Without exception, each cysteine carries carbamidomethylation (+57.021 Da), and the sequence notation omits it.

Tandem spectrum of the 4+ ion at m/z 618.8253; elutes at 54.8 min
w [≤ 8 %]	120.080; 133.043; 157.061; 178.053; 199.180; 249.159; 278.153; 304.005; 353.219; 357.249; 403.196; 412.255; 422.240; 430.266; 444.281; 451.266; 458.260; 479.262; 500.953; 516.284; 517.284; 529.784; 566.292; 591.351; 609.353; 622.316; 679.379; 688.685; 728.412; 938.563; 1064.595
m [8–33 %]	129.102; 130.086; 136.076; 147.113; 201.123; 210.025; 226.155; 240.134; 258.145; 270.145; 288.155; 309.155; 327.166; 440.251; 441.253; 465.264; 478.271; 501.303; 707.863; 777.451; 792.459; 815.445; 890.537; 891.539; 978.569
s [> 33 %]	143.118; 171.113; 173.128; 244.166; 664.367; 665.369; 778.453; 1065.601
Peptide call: SLLHDILHEPTCQISHLSLMK (confident, 99%)
Calculated mass: 2471.2665 Da
Bonds covered: 13 of 20
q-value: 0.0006
Protein: NACHT, LRR and PYD domains-containing protein 11 (NLRP11, P59045)
Species: Homo sapiens
Observed mass: 2471.272 Da
Specificity: one end was not made by the enzyme
Assignments:
147.113 → y1
278.153 → y2
478.271 → y4
591.351 → y5
728.412 → y6
815.445 → y7
707.863 → y12 2+
201.123 → b2
451.266 → b4
566.292 → b5
679.379 → b6
792.459 → b7
465.264 → b8 2+
529.784 → b9 2+
129.102 → y1-H2O
130.086 → y1-NH3
173.128 → a2
479.262 → internal LLHD
133.043 → immonium C(cam)

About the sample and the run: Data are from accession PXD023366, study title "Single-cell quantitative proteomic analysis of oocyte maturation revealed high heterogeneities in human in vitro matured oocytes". Biological source: Homo sapiens. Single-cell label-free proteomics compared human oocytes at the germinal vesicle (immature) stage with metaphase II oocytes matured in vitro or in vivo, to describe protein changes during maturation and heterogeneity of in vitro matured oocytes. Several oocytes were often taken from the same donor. Single oocytes lysed in RapiGest, reduced with DTT, alkylated with iodoacetamide, digested with trypsin, desalted on StageTips; label-free LC-MS/MS on a Q Exactive HF. Experimental condition: material: oocyte (single cell); time: metaphase II; treatment: in vitro maturation. enzyme=trypsin. Peptides were fragmented with HCD and the spectra were recorded on Q Exactive HF.